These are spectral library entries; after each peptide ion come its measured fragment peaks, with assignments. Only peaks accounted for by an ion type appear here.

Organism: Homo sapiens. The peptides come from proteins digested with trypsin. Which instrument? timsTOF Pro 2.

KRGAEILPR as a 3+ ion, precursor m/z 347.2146
255.144 18 y2-NH3
272.170 29 y2
385.261 97 y3
396.239 8 b4-NH3
498.336 90 y4
520.326 8 prec²⁺
524.298 11 b5-H2O
525.282 100 b5-NH3
542.308 74 b5
609.376 33 y5-H2O
627.390 58 y5
638.359 32 b6-NH3
755.439 14 y7
Assignment confidence: 99%

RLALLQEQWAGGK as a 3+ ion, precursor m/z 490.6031
243.146 8 y3-H2O
332.190 23 y4
426.317 16 a4
437.290 8 b4-NH3
454.312 89 b4
518.271 19 y5
539.400 55 a5
567.395 100 b5
572.247 8 int QEQW
646.326 44 y6
695.451 40 b6
757.356 34 y7-H2O
775.373 70 y7
824.497 25 b7
886.397 36 y8-NH3
903.419 7 y8
Assignment confidence: 90%

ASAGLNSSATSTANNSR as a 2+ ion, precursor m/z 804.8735
376.201 9 y3
490.229 8 y4
497.230 7 b6-NH3
514.252 8 b6
561.267 8 y5
601.286 9 b7
749.350 47 y7
760.357 7 y16-H2O²⁺
850.403 56 y8
860.408 8 b10
904.398 8 y9-NH3
921.447 100 y9
1008.471 23 y10
1095.502 46 y11
1192.509 8 y12-NH3
1209.568 43 y12
1361.631 13 y14-H2O
Assignment confidence: 99%